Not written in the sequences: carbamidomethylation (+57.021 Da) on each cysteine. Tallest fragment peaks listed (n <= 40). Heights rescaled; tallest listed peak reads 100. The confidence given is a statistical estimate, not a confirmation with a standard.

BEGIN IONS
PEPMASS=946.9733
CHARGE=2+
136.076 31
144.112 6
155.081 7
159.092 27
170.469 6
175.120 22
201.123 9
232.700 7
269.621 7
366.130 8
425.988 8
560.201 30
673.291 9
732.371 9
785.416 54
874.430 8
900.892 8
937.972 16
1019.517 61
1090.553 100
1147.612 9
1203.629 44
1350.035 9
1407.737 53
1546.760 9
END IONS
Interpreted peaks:
ion	m/z
y1	175.120
y7	785.416
y9	1019.517
y10	1090.553
y11	1203.629
b8	874.430
b5-NH3	560.201
parent-H2O++	937.972
imm(Y)	136.076
Hits:
1) QAFDDLLAAYPEIAAER (prob. 0.90)
Modified residues: none
Theoretical neutral mass: 1891.9316 Da
Intensity explained: 66%
Cleavages seen: 5 of 16
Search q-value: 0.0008
Residues whose order the peaks leave open: Q1-L6, A9-Y10, P11-E16

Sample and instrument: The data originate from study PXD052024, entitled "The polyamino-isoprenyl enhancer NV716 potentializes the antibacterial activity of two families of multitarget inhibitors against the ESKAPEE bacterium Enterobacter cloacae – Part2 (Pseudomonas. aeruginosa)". Taxon: Pseudomonas aeruginosa BWHPSA046. Lysate (1 mg/mL) incubated with CyC32yne 200 µM or DMSO overnight; click reaction with desthiobiotin-PEG3-azide; acetone precipitation; streptavidin enrichment; in-gel trypsin digestion; nanoLC-MS/MS on Q Exactive Plus (HCD). Experimental condition: strain: PAO1; material: total cell lysate; extract: streptavidin enrichment of desthiobiotin-clicked proteins. Protein digestion was performed with trypsin. Data acquired on Q Exactive Plus. Fragments with a clear isotope pattern were recalculated as singly charged ions.